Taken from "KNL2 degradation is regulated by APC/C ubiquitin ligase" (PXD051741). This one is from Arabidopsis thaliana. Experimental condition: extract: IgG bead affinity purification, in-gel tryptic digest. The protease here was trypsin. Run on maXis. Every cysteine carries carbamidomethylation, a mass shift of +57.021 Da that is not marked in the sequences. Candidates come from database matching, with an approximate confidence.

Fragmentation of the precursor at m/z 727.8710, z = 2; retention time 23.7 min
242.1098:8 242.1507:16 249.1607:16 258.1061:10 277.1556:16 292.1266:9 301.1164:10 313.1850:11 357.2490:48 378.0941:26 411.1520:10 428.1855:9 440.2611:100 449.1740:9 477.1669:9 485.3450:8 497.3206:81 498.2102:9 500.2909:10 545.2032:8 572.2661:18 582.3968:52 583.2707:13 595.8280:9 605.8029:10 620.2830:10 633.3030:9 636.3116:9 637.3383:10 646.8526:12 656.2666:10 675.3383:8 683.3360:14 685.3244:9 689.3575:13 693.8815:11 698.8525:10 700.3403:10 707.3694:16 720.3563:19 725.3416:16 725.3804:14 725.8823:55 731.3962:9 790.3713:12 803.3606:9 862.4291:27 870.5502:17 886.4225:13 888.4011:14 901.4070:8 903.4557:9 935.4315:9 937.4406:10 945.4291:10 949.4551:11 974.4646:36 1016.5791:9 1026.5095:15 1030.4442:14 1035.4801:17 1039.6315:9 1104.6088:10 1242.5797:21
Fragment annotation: 497.32 y4, 1026.51 y8, 1242.58 y10
Plausible peptides:
- IVSENWNDPPKR - high
Modifications: none
Precursor error: -2.7 ppm
Share of listed intensity explained: 11%
Backbone bonds with an ion: 3 of 11
Neutral mass: 1453.727 Da